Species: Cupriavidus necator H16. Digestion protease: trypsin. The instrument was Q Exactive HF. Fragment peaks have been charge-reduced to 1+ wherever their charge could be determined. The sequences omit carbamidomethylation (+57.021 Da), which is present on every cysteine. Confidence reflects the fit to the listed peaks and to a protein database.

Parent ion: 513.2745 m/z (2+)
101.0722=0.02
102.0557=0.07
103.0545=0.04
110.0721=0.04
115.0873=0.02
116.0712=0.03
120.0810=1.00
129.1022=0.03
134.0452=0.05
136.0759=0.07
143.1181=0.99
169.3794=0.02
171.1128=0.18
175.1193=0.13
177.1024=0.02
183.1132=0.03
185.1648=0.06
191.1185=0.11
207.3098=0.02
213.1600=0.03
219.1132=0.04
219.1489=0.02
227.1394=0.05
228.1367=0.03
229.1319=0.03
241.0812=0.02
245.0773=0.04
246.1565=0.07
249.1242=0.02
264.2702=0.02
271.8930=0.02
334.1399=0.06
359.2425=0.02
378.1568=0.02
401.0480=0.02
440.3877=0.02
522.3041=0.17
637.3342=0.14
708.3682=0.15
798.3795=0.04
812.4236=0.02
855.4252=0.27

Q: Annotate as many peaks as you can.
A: immonium F (120.0810), immonium Y (136.0759), a2 (143.1181), b2 (171.1128), y1 (175.1193), int. FA-CO (191.1185), int. FA (219.1132), y2-NH3 (229.1319), y2 (246.1565), int. FAD (334.1399), y3 (359.2425), y4 (522.3041), y5 (637.3342), y6 (708.3682)

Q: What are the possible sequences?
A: AVFADYLAR (0.99)

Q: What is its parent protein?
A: Protein CbxX, chromosomal (cbxXC, P40118), residues 241 to 249; the same sequence is also encoded elsewhere (other genes: 1).

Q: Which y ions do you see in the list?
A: y1, y2, y3, y4, y5 and y6.

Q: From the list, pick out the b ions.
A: b2.

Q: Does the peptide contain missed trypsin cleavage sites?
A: No site was missed.